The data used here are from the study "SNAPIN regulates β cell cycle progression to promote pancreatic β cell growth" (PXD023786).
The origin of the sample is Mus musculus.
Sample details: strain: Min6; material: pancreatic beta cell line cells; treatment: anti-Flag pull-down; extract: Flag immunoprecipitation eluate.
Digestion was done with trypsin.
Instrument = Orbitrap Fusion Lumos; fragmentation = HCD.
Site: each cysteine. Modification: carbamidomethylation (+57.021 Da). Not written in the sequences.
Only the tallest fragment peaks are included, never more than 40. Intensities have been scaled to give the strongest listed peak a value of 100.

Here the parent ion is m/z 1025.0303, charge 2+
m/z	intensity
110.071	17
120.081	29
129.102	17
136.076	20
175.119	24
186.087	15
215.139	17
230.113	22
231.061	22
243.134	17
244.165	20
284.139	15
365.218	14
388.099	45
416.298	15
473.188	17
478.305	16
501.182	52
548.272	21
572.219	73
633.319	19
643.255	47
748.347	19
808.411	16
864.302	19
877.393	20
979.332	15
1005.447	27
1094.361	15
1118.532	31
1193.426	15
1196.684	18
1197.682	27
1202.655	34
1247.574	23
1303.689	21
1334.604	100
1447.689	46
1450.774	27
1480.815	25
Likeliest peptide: GQYIHFTPNFLLTDNLR
Conf.: 90%
Molecular formula: C95H141N25O26
Explained intensity: 18%
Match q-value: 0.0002
Peak labels: immonium H (110.07) | immonium F (120.08) | immonium Y (136.08) | y1 (175.12) | b2 (186.09) | y10 (1202.66) | y11 (1303.69) | y12 (1450.77)